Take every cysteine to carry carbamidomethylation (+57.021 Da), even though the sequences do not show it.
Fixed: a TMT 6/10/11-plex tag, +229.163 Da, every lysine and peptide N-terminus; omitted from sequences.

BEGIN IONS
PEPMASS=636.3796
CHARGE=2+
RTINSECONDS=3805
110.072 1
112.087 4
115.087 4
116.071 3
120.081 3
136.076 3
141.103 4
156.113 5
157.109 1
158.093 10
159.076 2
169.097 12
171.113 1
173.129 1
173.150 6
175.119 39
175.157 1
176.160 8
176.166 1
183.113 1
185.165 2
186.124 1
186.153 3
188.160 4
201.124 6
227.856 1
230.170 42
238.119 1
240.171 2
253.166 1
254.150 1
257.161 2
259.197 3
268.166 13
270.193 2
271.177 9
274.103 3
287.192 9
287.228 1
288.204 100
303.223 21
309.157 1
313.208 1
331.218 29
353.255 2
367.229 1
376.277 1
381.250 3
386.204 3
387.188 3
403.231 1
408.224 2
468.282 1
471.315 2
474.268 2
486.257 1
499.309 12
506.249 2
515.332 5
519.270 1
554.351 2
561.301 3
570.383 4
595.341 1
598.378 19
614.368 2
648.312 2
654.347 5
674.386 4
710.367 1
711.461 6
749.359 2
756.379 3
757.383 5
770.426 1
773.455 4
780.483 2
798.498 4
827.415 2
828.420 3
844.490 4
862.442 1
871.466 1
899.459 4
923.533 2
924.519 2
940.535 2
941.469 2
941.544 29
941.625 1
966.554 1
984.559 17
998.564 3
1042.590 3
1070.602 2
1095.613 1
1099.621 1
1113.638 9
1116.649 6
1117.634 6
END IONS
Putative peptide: TPAVLSADLR [0.99]
Modified residues: only the fixed ones; Molecular formula: C53[13C]4H99N14[15N]O17; Intensity explained: 73%; Cleavages seen: 9 of 9; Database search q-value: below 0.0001; Protein: Electron transfer flavoprotein subunit beta (Etfb, Q8MR58); Location: 176-185; Protein's organism: Drosophila melanogaster; Neutral mass: 1270.745 Da; Order not fixed by the main ion series: none
Assignments:
- 175.12: y1
- 288.20: y2
- 403.23: y3
- 474.27: y4
- 561.30: y5
- 674.39: y6
- 773.46: y7
- 844.49: y8
- 941.54: y9
- 331.22: b1
- 499.31: b3
- 598.38: b4
- 711.46: b5
- 798.50: b6
- 984.56: b8
- 157.11: y1-H2O
- 158.09: y1-NH3
- 270.19: y2-H2O
- 271.18: y2-NH3
- 386.20: y3-NH3
- 923.53: y9-H2O
- 924.52: y9-NH3
- 780.48: b6-H2O
- 966.55: b8-H2O
- 303.22: a1
- 471.32: a3
- 570.38: a4
- 141.10: PA-CO internal
- 159.08: SA internal
- 169.10: PA internal
- 171.11: AV internal
- 173.13: LS-CO internal
- 183.11: LS-H2O internal
- 201.12: LS internal
- 268.17: PAV internal
- 274.10: SAD internal
- 381.25: PAVL internal
- 387.19: LSAD internal
- 468.28: PAVLS internal
- 112.09: imm(R-NH3)
- 230.17: whole tag

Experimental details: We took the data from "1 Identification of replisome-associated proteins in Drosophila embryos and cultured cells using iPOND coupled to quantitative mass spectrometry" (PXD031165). The analysed material came from Drosophila melanogaster. Sample conditions: extract: iPOND streptavidin pull-down of EdU-labelled nascent chromatin; multiplexed conditions: EdU pulse and thymidine chase replicates. Protein digestion was performed with trypsin. Fragmentation by HCD.